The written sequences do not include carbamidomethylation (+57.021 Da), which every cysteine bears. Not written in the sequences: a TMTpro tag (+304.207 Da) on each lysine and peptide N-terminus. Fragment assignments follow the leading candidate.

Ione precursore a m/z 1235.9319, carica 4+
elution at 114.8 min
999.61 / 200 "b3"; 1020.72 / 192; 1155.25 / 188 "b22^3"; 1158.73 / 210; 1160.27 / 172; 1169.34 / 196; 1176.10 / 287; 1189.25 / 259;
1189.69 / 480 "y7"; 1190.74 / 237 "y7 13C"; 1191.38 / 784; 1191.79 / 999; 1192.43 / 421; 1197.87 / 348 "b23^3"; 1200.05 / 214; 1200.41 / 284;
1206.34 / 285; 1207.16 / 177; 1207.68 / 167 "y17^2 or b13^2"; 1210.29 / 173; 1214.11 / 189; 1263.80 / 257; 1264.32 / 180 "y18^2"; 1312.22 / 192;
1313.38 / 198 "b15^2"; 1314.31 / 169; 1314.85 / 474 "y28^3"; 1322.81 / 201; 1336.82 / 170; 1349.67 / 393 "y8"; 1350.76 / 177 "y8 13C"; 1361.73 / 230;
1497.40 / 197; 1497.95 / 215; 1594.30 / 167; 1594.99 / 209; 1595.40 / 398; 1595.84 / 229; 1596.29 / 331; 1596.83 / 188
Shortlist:
  FKDLGEEHFKGLVLVAFSQYLQQCPFEEHVK as its M+1 isotope, 0.75
  something unlisted, 0.25
Neutral mass: 4939.698 Da (M+1 peak)

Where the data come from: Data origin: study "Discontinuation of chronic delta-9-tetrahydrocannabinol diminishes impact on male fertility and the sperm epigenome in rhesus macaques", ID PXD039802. The sample is from Macaca mulatta. Experimental condition: run type: fraction series; material: seminal fluid; mixed conditions: pre-THC, moderate THC, heavy THC and post-discontinuation samples plus pooled reference. The digestion used trypsin. These spectra were measured on Orbitrap Fusion. MS2 resolution: low (0.5 m/z tolerance).